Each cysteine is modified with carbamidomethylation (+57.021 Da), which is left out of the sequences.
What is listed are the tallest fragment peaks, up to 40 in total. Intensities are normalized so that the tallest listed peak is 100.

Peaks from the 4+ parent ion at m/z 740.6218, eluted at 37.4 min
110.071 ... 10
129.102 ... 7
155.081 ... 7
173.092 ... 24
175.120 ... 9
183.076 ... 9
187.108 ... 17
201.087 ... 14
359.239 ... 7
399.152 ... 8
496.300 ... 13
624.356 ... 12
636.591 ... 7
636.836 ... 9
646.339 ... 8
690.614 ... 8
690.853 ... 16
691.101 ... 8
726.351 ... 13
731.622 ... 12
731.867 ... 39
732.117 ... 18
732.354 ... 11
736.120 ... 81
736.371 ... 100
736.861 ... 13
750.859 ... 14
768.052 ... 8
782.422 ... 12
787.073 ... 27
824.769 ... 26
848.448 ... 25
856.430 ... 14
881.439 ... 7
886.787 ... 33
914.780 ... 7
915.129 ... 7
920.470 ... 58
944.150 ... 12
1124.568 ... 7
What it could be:
#1 EATDAIGHLDRQQREDITQSAQHALR (confidence 99%)
Molecular formula: C121H199N43O44; Error: -2.5 ppm; Bonds covered: 13 of 25; Observed mass: 2958.458 Da; Stretches of unproven order: H8-D10, R11-Q19, S20-A21, A24-L25
Peaks accounted for: y_1 (175.120); y_3 (359.239); y_4 (496.300); y_5 (624.356); y_7 (782.422); y_16(3+) (646.339); y_19(3+) (768.052); y_20(3+) (787.073); y_21(3+) (824.769); y_22(3+) (848.448); y_23(3+) (886.787); y_24(3+) (920.470); y_25(3+) (944.150); b_2 (201.087); b_2-H2O (183.076); b_4-H2O (399.152); a_2 (173.092); prec-H2O(4+) (736.120); prec-NH3(4+) (736.371); H immonium (110.071)

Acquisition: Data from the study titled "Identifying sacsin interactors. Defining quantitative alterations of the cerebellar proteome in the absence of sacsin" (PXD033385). Organisms in this study: Homo sapiens and Mus musculus. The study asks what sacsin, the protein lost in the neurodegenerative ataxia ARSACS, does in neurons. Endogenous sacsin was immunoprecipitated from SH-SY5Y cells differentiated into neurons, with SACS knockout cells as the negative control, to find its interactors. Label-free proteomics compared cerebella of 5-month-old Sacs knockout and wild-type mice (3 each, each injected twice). Experimental condition: strain: C57BL/6; material: cerebellum; genotype: Sacs knockout; extract: whole tissue lysate (8 M urea); method: Orbitrap Exploris 480. Cleavage enzyme: trypsin. Fragmentation = HCD.